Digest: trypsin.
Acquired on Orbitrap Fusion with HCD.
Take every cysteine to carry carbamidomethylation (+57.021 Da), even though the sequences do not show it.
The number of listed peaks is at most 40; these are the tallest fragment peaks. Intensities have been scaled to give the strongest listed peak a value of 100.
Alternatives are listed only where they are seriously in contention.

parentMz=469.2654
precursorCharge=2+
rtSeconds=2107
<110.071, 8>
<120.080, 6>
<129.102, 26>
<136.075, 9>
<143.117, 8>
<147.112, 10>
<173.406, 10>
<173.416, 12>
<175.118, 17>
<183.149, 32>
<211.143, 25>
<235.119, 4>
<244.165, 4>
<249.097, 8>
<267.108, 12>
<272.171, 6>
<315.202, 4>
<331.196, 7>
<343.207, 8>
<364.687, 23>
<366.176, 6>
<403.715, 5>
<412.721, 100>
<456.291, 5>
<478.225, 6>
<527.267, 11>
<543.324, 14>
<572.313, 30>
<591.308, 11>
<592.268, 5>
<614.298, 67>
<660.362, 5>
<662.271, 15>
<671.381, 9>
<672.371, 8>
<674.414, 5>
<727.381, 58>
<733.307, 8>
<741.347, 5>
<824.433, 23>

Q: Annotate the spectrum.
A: 175.118 [y(1)] | 527.267 [y(4)] | 614.298 [y(5)] | 727.381 [y(6)] | 824.433 [y(7)] | 412.721 [y(7)^2+] | 211.143 [b(2)] | 403.715 [y(7)-H2O^2+] | 183.149 [a(2)] | 110.071 [H immonium]

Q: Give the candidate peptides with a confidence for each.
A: LPLSSQHR - 99%

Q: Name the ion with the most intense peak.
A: Identity of m/z 412.721: y(7)^2+ - the last 7 residues (PLSSQHR), charge 2+.

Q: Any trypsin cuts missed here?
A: No.